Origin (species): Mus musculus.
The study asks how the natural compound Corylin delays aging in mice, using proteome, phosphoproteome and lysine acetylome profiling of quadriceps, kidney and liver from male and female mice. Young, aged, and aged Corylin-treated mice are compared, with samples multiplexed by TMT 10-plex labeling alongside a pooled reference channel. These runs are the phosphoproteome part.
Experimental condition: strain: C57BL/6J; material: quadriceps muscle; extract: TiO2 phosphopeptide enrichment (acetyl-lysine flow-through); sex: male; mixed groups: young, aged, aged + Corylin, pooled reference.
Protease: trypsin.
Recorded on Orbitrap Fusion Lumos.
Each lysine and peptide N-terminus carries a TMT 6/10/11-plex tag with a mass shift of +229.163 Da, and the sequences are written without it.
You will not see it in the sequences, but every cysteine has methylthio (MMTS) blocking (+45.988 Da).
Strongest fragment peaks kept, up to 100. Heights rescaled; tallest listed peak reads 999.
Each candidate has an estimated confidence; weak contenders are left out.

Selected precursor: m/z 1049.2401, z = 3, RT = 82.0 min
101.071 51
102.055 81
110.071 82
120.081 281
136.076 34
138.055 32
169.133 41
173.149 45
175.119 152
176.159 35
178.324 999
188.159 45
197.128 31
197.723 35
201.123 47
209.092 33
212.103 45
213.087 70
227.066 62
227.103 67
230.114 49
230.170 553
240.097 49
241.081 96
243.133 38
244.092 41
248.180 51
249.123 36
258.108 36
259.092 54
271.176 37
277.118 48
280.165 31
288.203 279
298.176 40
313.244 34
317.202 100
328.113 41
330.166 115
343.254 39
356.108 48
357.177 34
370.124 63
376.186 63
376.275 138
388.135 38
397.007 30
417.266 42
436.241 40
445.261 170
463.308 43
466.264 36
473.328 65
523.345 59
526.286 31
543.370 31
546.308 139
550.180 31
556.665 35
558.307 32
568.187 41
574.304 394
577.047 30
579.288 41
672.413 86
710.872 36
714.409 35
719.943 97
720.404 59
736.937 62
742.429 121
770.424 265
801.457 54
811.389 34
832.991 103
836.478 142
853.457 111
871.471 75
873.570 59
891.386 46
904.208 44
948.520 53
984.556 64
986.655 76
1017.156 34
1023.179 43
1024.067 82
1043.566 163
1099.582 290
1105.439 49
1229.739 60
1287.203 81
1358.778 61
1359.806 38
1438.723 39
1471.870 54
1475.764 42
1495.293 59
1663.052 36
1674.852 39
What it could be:
1. SQEPVTLDFLDAELENEIKVEIR: very high, 99%
Mods: only the fixed ones
Theoretical neutral mass: 3144.6960 Da
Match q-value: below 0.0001
Protein: Voltage-dependent calcium channel subunit alpha-2/delta-1 (Cacna2d1, O08532)
Taxon: Mus musculus
Measured neutral mass: 3144.698 Da
Order not fixed by the main ion series: P4-V5, F9-D11, A12-E13, N16-E17, K19-E21
Peak assignments:
imm. Q 101.071
imm. E 102.055
imm. F 120.081
y1 175.119
whole tag 230.170
y2-NH3 271.176
int PVT-H2O 280.165
y2 288.203
int PVT 298.176
b1 317.202
int TLD 330.166
int LEN 357.177
int LDF 376.186
a2 417.266
b2 445.261
int PVTLD 526.286
a3 546.308
b3 574.304
a5 742.429
b5 770.424
y12 2+ 836.478
b6-H2O 853.457
b6 871.471
y5 873.570
b7 984.556
y6 986.655
y15 2+ 1024.067
prec-NH3 3+ 1043.566
b8 1099.582
y8 1229.739
y9 1358.778
y10 1471.870
b13 1674.852